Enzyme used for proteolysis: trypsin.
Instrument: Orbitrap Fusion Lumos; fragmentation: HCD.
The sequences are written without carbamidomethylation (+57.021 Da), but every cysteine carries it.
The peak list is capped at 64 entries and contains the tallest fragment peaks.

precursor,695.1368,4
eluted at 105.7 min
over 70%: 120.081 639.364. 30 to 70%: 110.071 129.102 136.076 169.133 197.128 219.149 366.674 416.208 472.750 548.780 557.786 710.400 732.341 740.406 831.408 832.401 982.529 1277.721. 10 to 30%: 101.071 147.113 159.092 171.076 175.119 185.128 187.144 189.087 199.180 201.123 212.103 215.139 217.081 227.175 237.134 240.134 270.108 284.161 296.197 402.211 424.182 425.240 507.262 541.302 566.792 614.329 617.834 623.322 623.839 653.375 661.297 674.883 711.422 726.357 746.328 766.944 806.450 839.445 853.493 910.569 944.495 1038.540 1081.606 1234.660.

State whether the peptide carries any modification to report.
No, none to report.

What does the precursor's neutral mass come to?
By the relation M = (m/z − 1.00728) × 4, M is 2776.518 Da.

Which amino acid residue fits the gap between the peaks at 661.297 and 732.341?
They sit 71.044 apart, and that matches alanine (A) (residue mass 71.037).

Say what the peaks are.
147.113 -> y1, 653.375 -> y5, 740.406 -> y6, 853.493 -> y7, 982.529 -> y8, 1081.606 -> y9, 541.302 -> y9++, 1277.721 -> y11, 639.364 -> y11++, 674.883 -> y12++, 710.400 -> y13++, 766.944 -> y14++, 217.081 -> b2, 661.297 -> b6, 732.341 -> b7, 366.674 -> b7++, 831.408 -> b8, 416.208 -> b8++, 944.495 -> b9, 472.750 -> b9++, 566.792 -> b11++, 129.102 -> y1-H2O, 270.108 -> b3-H2O, 507.262 -> b10-H2O++, 557.786 -> b11-H2O++, 614.329 -> b12-H2O++, 189.087 -> a2, 169.133 -> int(PV-CO), 185.128 -> int(IA), 187.144 -> int(TL-CO), 197.128 -> int(PV), 199.180 -> int(LI-CO), 201.123 -> int(LS), 215.139 -> int(TL), 227.175 -> int(LI), 237.134 -> int(VH), 240.134 -> int(AAP), 296.197 -> int(PVV), 425.240 -> int(PVVE), 101.071 -> Imm-Q, 110.071 -> Imm-H

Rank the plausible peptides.
  DTAVHHAVLSTLIAAPVVEISHQLQK | secure, 99%